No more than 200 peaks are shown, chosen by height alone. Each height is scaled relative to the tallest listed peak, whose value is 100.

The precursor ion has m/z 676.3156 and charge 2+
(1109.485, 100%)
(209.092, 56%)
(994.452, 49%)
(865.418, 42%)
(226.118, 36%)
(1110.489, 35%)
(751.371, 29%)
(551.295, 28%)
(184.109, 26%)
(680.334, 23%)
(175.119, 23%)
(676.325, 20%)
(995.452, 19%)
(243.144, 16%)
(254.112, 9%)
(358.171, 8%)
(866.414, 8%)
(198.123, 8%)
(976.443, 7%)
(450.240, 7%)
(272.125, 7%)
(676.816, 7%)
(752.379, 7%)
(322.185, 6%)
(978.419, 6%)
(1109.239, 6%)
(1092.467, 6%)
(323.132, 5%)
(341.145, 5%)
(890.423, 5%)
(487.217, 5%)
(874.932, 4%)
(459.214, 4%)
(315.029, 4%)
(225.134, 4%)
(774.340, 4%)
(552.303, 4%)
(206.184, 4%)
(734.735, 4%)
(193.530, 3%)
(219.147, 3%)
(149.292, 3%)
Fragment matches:
175.119	y1 +R
322.185	y2 +F
450.240	y3 +Q
551.295	y4 +T
680.334	y5 +E
751.371	y6 +A
865.418	y7 +N
994.452	y8 +E
1109.485	y9 +D
243.144	b2 +NK
358.171	b3 +D
487.217	b4 +E
976.443	y8-H2O
1092.467	y9-NH3
225.134	b2-H2O
226.118	b2-NH3
341.145	b3-NH3
552.303	y4 isotope
752.379	y6 isotope
866.414	y7 isotope
995.452	y8 isotope
1110.489	y9 isotope
Match: NKDENAETQFR
Est. probability: 99%
PTMs: none
Precursor mass error: +0.2 ppm
Cleavages seen: 9 of 10
Taxon: Homo sapiens
Precursor neutral mass: 1350.617 Da
Order not fixed by the main ion series: N1-K2

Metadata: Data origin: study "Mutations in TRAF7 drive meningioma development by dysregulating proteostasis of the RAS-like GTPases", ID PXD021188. The material is from Homo sapiens. Proteolytic enzyme: trypsin. Measured on Q Exactive HF.